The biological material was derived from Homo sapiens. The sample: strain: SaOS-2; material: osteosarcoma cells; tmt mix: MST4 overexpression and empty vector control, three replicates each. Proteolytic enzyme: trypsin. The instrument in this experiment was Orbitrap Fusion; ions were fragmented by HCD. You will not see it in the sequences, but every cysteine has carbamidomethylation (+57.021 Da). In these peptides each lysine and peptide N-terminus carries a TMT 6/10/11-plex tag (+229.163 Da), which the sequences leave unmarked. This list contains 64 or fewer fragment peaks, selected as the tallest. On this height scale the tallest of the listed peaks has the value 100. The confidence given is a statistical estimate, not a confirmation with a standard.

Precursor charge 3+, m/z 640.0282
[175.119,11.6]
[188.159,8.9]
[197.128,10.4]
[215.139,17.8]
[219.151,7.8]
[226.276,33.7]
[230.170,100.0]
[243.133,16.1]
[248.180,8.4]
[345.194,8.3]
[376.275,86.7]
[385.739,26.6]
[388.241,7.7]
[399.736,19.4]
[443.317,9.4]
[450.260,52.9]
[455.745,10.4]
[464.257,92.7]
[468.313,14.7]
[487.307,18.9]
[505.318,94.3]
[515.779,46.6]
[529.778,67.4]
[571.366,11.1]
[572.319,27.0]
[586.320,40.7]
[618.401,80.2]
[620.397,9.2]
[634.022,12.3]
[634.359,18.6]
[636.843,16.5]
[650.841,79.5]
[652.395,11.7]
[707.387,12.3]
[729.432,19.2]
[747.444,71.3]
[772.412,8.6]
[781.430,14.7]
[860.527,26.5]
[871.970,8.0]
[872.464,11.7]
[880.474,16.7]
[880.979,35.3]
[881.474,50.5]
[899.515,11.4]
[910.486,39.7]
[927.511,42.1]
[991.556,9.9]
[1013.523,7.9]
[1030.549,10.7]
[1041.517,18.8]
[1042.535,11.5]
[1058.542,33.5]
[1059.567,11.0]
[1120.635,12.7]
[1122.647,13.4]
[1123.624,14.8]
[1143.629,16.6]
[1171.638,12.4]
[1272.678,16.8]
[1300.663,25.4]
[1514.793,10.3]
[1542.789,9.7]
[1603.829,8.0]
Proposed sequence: VRPSEEMLELEK [secure]
PTMs: only the fixed ones
Chemical formula: C78[13C]8H146N18[15N]2O26S
Explained intensity: 67%
Backbone bonds with an ion: 7 of 11
Organism: Homo sapiens
Measured neutral mass: 1917.063 Da
Order not fixed by the main ion series: V1-E5
Labelled peaks: int LE-28 = 215.14, tag ion = 230.17, int LE = 243.13, y1 = 376.28, b5^2 = 399.74, b6-17^2 = 455.75, b6^2 = 464.26, b2-17 = 468.31, y2-18 = 487.31, y2 = 505.32, b7^2 = 529.78, b8^2 = 586.32, y3 = 618.40, precursor-18^3 = 634.02, precursor-18^3 13C = 634.36, b9^2 = 650.84, b4-17 = 652.40, b10^2 = 707.39, y4-18 = 729.43, y4 = 747.44, y5 = 860.53, a6 = 899.52, b6-17 = 910.49, b6 = 927.51, a7 = 1030.55, b7-17 = 1041.52, b7 = 1058.54, b8 = 1171.64, a9 = 1272.68, b9 = 1300.66, b11 = 1542.79